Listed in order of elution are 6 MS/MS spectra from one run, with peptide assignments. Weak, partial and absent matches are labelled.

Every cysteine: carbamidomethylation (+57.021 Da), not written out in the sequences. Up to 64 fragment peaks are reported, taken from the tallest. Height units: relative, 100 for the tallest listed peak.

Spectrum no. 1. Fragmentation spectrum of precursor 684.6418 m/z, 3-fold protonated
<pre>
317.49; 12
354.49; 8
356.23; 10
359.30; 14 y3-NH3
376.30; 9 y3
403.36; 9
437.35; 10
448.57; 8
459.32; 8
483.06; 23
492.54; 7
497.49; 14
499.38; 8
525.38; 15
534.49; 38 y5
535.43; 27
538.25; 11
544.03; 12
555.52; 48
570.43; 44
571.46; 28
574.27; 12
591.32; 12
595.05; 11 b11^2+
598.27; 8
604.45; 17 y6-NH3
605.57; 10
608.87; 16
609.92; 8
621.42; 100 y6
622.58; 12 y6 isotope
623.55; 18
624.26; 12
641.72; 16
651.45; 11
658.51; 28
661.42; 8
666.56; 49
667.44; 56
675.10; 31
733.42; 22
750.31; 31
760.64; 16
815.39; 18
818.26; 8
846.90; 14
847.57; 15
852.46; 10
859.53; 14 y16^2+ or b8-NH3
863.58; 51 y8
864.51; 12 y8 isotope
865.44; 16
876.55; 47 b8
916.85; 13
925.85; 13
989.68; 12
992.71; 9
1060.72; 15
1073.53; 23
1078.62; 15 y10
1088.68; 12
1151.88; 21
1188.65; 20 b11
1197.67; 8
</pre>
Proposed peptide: TTMAGHNYPSQNQSSANSR with an M+1 precursor
ID confidence: 85%
Could also be: TTMAGHNYPSQNQ[Deamidated]SSANSR 10%
Measured neutral mass: 2050.904 Da (M+1 peak)
Order not fixed by the main ion series: T1-Y8, S10-Q11, N12-Q13, S15-A16, N17-R19

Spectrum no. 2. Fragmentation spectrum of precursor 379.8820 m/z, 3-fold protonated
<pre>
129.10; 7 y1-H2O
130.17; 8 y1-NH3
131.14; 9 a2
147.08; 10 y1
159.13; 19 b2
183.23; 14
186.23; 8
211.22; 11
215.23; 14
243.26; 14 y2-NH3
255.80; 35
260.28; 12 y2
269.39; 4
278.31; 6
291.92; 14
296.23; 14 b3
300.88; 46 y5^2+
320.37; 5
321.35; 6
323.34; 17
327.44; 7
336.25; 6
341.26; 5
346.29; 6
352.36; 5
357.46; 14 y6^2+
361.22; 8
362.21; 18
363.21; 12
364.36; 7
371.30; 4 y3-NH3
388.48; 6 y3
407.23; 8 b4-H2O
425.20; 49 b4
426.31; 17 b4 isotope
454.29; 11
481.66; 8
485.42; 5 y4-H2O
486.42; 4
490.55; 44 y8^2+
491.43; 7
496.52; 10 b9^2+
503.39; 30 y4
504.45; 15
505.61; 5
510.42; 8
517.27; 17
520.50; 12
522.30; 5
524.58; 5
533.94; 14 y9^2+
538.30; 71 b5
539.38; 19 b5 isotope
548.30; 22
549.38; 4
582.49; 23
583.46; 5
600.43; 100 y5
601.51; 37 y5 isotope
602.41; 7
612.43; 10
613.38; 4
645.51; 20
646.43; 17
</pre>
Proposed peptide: ASHEIPDKLK
ID confidence: 99%
Measured neutral mass: 1136.624 Da
Cleavage: one end was not made by the enzyme
Order not fixed by the main ion series: none

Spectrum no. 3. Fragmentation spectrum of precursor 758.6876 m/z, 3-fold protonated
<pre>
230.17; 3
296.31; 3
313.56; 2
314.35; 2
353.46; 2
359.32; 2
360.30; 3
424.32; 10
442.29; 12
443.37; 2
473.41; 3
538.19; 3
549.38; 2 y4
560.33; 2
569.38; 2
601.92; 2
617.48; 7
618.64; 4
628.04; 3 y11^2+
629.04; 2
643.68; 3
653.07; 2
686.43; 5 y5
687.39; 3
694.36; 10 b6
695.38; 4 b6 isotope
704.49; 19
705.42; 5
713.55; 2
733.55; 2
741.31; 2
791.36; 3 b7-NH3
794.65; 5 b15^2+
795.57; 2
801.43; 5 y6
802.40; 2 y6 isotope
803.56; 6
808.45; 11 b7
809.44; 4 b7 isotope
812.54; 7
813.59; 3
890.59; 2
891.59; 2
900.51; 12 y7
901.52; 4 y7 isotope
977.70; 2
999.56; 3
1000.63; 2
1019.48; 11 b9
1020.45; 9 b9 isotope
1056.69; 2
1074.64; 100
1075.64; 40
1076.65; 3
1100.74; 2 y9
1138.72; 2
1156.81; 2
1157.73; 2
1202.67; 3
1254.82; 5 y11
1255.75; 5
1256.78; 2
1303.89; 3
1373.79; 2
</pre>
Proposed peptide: SRDGYDNPNPGTVVDHCITR with an M+1 precursor
ID confidence: 98%
Measured neutral mass: 2273.041 Da (M+1 peak)
Order not fixed by the main ion series: S1-D6, P8-N9, P10-G11, T12-V13, C17-R20

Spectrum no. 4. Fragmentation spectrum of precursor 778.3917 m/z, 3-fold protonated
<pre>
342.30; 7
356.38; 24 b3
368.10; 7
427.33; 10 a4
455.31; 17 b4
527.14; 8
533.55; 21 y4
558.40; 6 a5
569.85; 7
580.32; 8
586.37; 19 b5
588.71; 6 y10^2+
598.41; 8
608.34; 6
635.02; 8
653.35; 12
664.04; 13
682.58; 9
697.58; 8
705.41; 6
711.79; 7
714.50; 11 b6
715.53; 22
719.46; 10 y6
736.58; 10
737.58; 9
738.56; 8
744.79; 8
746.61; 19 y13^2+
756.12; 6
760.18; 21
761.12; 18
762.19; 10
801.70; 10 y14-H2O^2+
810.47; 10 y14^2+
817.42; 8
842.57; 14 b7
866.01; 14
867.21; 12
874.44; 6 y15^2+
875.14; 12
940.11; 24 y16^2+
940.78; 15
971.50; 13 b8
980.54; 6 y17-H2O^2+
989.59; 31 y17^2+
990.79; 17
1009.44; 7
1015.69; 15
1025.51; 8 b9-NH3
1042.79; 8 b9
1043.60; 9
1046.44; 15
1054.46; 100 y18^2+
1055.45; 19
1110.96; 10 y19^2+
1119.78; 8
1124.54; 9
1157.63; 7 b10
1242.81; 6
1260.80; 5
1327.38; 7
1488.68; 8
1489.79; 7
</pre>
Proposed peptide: ILEVMQQEAN[Deamidated]NTNKGEICLK
ID confidence: 80%
Could also be: ILEVMQQEANNTN[Deamidated]KGEICLK 10%; ILEVMQQEANN[Deamidated]TNKGEICLK 5%
Measured neutral mass: 2332.153 Da

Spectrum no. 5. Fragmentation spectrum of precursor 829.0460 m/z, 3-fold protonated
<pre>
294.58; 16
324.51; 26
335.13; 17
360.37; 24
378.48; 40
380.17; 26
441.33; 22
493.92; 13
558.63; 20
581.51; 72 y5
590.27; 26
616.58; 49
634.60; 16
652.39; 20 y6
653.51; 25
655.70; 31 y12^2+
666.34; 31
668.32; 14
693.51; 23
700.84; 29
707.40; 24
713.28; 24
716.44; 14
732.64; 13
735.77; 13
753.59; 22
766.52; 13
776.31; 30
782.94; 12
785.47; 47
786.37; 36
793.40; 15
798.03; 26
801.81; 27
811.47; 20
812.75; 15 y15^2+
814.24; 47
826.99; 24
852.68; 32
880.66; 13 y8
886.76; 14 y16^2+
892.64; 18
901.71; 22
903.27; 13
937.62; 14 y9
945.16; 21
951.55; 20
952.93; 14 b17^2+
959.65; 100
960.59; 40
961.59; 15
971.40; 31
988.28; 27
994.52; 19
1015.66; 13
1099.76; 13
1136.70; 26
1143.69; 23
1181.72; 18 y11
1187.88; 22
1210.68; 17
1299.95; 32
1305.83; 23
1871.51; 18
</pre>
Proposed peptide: FQEPN[Deamidated]PFVSEQEDGEVASVGYR
ID confidence: 40%
Could also be: FQEPNPFVSEQ[Deamidated]EDGEVASVGYR 35%; FQ[Deamidated]EPNPFVSEQEDGEVASVGYR 15%; anything else 10%
Measured neutral mass: 2484.116 Da

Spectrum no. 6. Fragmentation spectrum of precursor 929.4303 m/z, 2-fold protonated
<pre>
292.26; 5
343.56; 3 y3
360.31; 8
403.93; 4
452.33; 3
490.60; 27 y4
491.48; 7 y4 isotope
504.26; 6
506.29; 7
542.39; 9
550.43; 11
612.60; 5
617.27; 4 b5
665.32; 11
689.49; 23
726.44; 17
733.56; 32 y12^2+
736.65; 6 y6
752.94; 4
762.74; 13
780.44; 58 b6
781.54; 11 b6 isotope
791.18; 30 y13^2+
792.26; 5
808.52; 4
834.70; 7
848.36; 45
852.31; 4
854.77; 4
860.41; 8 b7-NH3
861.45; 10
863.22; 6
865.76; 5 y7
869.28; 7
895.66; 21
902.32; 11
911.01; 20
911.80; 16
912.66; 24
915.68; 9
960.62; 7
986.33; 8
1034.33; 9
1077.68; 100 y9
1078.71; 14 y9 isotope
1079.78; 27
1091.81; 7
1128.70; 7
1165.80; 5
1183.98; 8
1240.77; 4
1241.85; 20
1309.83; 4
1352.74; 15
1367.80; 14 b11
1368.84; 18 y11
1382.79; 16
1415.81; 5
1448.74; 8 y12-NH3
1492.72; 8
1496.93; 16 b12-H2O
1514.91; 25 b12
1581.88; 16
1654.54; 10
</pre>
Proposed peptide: FEDPQYPDEFVFPAR with an M+1 precursor
ID confidence: 99%
Measured neutral mass: 1856.846 Da (M+1 peak)
Order not fixed by the main ion series: F1-E2, P7-D8, F10-V11, P13-R15

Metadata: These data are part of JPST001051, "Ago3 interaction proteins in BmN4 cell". The origin of the sample is Bombyx mori. The study looks for proteins that co-immunoprecipitate with the PIWI protein Ago3 in silkworm BmN4 cells, to find a Vasa-like helicase acting in piRNA ping-pong amplification. Lysates prepared with or without 1 mM EDTA were immunoprecipitated with anti-Ago3 antibody and the bound proteins were identified by mass spectrometry. Experimental condition: strain: BmN4; material: cell lysate; extract: anti-Ago3 immunoprecipitate. The digesting enzyme was trypsin. The instrument in this experiment was LTQ Orbitrap Velos; ions were fragmented by CID. Fragment tolerance: 0.5 m/z.